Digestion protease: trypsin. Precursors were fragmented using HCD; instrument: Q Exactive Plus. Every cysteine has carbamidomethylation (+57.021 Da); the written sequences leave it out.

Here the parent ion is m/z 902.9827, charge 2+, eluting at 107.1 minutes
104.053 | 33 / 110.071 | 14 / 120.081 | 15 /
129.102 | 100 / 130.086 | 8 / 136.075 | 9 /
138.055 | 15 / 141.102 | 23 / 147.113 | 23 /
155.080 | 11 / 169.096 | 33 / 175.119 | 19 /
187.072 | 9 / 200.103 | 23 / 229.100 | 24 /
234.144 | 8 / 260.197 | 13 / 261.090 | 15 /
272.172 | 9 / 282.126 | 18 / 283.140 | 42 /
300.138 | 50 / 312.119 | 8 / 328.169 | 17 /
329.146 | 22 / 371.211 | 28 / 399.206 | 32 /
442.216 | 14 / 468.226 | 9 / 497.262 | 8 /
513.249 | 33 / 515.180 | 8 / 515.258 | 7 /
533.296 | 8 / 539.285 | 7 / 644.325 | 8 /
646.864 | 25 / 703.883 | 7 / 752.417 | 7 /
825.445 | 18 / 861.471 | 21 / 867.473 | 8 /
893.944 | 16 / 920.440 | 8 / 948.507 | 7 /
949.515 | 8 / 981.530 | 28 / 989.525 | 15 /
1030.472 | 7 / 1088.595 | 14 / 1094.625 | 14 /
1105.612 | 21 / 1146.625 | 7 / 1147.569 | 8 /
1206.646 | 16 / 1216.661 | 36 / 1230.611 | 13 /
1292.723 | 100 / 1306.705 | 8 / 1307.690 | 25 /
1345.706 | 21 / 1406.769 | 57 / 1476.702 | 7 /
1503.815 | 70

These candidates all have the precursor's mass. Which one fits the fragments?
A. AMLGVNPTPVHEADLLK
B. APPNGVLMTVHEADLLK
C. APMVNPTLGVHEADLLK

C (APMVNPTLGVHEADLLK). b and y ions with a match: 4 for A, 5 for B and 14 for C.

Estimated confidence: 0.99
Peak assignments:
  129.102 y1-H2O
  1292.723 y12
  1406.769 y13
  300.138 b3
  169.096 b2
  513.249 b5
  104.053 imm M
  399.206 b4
  981.530 y9
  371.211 a4
  646.864 y12++
  229.100 PM internal
  147.113 y1
  141.102 a2
  825.445 y7
  282.126 b3-H2O
  328.169 PMV internal
  110.071 imm H
  1094.625 y10
  260.197 y2
  187.072 AD internal
  130.086 y1-NH3
  867.473 y16++
  703.883 y13++
Likely co-fragmented peptide: QAEMEGAVQSIQGELSK [z=2] - b2 200.103, y2 234.144, b3 329.146, y5 533.296, y8 861.471, y9 989.525, y10 1088.595, y12 1216.661